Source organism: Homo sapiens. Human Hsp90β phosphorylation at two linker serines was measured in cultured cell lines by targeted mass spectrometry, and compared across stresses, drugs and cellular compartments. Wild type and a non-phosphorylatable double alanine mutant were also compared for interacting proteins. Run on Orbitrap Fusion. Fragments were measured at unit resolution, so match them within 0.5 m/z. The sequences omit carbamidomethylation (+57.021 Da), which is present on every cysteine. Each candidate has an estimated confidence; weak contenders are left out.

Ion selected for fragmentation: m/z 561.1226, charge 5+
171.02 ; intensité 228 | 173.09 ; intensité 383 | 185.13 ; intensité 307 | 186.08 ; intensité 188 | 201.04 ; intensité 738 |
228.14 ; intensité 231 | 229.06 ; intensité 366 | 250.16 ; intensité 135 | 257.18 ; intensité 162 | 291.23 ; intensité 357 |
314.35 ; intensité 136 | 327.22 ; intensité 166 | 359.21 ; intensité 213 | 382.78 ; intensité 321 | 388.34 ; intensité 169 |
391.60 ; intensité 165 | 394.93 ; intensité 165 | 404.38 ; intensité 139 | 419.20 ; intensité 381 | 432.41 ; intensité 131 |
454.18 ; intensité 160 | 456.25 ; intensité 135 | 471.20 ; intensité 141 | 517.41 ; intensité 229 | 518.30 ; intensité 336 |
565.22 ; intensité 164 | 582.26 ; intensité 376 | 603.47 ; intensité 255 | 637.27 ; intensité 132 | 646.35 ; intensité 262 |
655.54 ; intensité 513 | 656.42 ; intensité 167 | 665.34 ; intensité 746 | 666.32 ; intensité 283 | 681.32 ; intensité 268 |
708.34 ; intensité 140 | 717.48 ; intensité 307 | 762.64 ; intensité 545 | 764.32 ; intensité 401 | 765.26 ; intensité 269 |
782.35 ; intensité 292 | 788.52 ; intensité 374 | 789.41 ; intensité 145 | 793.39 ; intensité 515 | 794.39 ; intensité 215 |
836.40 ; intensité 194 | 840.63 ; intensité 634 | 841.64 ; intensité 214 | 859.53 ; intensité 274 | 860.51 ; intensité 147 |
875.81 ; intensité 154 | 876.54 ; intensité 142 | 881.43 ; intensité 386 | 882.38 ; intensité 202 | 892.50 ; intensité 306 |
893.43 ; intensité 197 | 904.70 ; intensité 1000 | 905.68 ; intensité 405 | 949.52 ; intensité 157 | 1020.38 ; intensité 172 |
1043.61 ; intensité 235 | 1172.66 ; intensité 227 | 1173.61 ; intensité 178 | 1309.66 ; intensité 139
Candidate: SK[Label:13C(6)15N(2)]DDQVTVIGAGVTLHEALAAAELLK[Label:13C(6)15N(2)]K[Label:13C(6)15N(2)], 0.99
Calculated mass: 2800.5761 Da
Precursor error: +0.2 ppm
Bonds covered: 18 of 26
From protein: Transketolase (TKT, P29401)
Protein positions: 498-524
Species: Homo sapiens
Measured neutral mass: 2800.577 Da
Residues whose order the peaks leave open: S1-D4, G10-A11, G12-V13, T14-L15, A18-L19
Matched peaks:
mz,ion
291.23,y2 +K[Label:13C(6)15N(2)]K[Label:13C(6)15N(2)]
404.38,y3 +L
517.41,y4 +L
646.35,y5 +E
717.48,y6 +A
359.21,y6++
788.52,y7 +A
394.93,y7++
859.53,y8 +A
1043.61,y10 +AL
1172.66,y11 +E
1309.66,y12 +H
655.54,y12++
762.64,y14++ +TL
840.63,y16++ +GV
904.70,y18++ +GA
603.47,y18+++
454.18,b4
582.26,b5 +Q
681.32,b6 +V
782.35,b7 +T
391.60,b7++
881.43,b8 +V
565.22,b5-NH3
764.32,b7-H2O
789.41,y7 isotope
860.51,y8 isotope
882.38,b8 isotope
1173.61,y11 isotope